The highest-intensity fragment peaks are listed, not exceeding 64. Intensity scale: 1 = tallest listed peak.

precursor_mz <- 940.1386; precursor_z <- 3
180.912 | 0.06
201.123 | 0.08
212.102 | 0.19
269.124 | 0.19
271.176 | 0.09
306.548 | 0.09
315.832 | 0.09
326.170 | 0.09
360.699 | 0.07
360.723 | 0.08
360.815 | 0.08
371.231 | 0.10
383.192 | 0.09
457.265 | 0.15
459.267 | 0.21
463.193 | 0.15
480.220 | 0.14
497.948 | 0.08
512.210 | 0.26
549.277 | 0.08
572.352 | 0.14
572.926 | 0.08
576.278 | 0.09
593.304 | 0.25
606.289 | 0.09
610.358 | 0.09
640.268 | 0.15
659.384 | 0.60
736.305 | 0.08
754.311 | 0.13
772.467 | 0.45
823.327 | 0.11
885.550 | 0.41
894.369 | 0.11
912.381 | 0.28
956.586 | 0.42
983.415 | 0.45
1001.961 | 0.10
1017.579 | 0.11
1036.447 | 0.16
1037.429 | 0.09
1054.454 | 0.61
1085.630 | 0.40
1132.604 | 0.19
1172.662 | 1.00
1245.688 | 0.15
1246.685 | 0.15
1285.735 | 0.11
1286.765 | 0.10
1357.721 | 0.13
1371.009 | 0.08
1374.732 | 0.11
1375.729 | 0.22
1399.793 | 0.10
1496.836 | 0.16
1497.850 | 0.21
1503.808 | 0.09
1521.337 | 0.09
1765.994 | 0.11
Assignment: SASHEQNSAAAPNGPNLSEALISLGNLR (prob. 99%)
Modifications: none
Elemental formula: C117H192N38O43
Explained intensity: 71%
Bonds covered: 17 of 27
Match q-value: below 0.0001
From protein: Alanine racemase (alr, Q8KB67)
Observed mass: 2817.394 Da
Order not fixed by the main ion series: S1-E5, S8-A9, P12-G14, G25-R28
Ions assigned:
180.912 | 0.06 = ?
201.123 | 0.08 = internal LS
212.102 | 0.19 = internal PN
269.124 | 0.19 = internal PNG
271.176 | 0.09 = y2-NH3
306.548 | 0.09 = ?
315.832 | 0.09 = ?
326.170 | 0.09 = ?
360.699 | 0.07 = ?
360.723 | 0.08 = ?
360.815 | 0.08 = ?
371.231 | 0.10 = internal ISLG
383.192 | 0.09 = ?
457.265 | 0.15 = ?
459.267 | 0.21 = y4
463.193 | 0.15 = ?
480.220 | 0.14 = internal PNGPN
497.948 | 0.08 = ?
512.210 | 0.26 = b5
549.277 | 0.08 = ?
572.352 | 0.14 = y5
572.926 | 0.08 = ?
576.278 | 0.09 = ?
593.304 | 0.25 = internal PNGPNL
606.289 | 0.09 = ?
610.358 | 0.09 = ?
640.268 | 0.15 = b6
659.384 | 0.60 = y6
736.305 | 0.08 = b7-H2O
754.311 | 0.13 = b7
772.467 | 0.45 = y7
823.327 | 0.11 = b8-H2O
885.550 | 0.41 = y8
894.369 | 0.11 = b9-H2O
912.381 | 0.28 = b9
956.586 | 0.42 = y9
983.415 | 0.45 = b10
1001.961 | 0.10 = ?
1017.579 | 0.11 = ?
1036.447 | 0.16 = b11-H2O
1037.429 | 0.09 = b11-NH3
1054.454 | 0.61 = b11
1085.630 | 0.40 = y10
1132.604 | 0.19 = ?
1172.662 | 1.00 = y11
1245.688 | 0.15 = ?
1246.685 | 0.15 = ?
1285.735 | 0.11 = y12
1286.765 | 0.10 = ?
1357.721 | 0.13 = ?
1371.009 | 0.08 = ?
1374.732 | 0.11 = ?
1375.729 | 0.22 = ?
1399.793 | 0.10 = y13
1496.836 | 0.16 = y14
1497.850 | 0.21 = y14 13C
1503.808 | 0.09 = ?
1521.337 | 0.09 = ?
1765.994 | 0.11 = ?

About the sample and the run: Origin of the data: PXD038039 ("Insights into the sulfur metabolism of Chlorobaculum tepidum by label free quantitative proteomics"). Sample species: Chlorobaculum tepidum TLS. Experimental condition: material: whole cell lysate; time: 20 hours post incubation. The sample was digested using trypsin. Method used for fragmentation: HCD.